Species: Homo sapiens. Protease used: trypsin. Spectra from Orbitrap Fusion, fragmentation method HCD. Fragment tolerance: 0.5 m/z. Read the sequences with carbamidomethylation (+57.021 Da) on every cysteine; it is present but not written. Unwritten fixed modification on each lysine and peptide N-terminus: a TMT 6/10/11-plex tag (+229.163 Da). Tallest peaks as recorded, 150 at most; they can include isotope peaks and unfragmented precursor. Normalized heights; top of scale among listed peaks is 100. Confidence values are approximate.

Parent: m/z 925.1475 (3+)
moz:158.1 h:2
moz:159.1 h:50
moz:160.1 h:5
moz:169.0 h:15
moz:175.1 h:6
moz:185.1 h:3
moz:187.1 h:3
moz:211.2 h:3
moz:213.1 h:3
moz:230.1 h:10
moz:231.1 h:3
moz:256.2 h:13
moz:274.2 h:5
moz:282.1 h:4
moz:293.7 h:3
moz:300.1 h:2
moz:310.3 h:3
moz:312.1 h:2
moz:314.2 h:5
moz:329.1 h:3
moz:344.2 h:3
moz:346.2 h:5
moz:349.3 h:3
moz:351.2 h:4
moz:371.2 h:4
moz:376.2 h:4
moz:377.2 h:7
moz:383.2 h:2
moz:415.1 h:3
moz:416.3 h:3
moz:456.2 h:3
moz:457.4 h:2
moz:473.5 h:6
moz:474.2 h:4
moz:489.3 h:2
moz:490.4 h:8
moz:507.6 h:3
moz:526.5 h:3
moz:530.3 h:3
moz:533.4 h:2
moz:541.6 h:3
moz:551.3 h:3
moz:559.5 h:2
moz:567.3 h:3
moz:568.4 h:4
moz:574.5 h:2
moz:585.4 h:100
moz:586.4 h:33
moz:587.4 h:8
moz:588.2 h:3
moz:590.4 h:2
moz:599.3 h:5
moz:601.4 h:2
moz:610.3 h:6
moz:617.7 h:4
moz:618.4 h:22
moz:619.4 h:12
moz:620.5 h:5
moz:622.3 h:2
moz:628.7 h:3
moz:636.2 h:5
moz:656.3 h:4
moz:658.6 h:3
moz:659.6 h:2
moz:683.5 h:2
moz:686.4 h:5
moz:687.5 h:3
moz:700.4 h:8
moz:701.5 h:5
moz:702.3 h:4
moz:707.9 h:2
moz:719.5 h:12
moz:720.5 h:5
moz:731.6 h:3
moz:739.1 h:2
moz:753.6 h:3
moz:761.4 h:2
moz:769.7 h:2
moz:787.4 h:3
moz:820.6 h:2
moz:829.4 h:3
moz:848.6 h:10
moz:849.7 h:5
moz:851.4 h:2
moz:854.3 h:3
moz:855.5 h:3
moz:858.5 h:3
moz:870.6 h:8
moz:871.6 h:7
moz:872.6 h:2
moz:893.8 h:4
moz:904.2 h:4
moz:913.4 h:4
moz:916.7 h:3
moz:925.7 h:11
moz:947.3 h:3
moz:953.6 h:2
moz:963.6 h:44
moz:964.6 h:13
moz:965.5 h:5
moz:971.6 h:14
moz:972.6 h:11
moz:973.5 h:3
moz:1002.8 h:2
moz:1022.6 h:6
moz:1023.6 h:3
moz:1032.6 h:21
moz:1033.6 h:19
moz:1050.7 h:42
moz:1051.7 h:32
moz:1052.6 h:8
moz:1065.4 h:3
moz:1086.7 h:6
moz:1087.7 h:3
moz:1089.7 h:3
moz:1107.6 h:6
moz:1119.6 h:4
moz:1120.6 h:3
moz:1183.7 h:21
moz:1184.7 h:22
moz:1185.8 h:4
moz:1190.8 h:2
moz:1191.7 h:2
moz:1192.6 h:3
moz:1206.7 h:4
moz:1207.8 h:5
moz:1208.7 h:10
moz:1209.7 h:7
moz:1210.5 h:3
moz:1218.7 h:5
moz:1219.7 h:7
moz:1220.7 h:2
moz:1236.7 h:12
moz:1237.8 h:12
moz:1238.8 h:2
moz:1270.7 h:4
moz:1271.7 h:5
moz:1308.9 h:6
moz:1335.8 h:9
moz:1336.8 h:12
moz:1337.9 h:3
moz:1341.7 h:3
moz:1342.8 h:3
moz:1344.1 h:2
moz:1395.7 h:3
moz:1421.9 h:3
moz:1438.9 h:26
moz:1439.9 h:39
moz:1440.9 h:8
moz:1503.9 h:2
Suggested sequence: FLQTEDSWVPASPDTGLDPLTVR (secure, 99%)
Mods: only the fixed ones | Chemical formula: C122[13C]4H194N29[15N]O40 | Monoisotopic mass: 2772.4173 Da | Mass error: +1.2 ppm | Intensity explained: 51% | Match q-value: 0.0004 | Protein: Ribonuclease P protein subunit p25-like protein (RPP25L, Q8N5L8) | Protein positions: 89-111 | Observed mass: 2772.421 Da | Residues whose order the peaks leave open: F1-L2, D6-S7, G16-L17, P19-R23
Peak labels:
* 159.1 = imm(W)
* 256.2 = y2-H2O
* 349.3 = a1
* 490.4 = b2
* 585.4 = y5
* 586.4 = y5 M+1
* 601.4 = b3-NH3
* 618.4 = b3
* 619.4 = b3 M+1
* 700.4 = y6
* 719.5 = b4
* 720.5 = b4 M+1
* 848.6 = b5
* 849.7 = b5 M+1
* 870.6 = y8
* 953.6 = y9-H2O
* 963.6 = b6 or y18++
* 971.6 = y9
* 1032.6 = b7-H2O
* 1050.7 = b7
* 1051.7 = b7 M+1
* 1086.7 = y10
* 1087.7 = y10 M+1
* 1183.7 = y11
* 1208.7 = a8
* 1218.7 = b8-H2O
* 1236.7 = b8
* 1237.8 = b8 M+1
* 1270.7 = y12
* 1335.8 = b9
* 1341.7 = y13
* 1342.8 = y13 M+1
* 1438.9 = y14
* 1503.9 = b11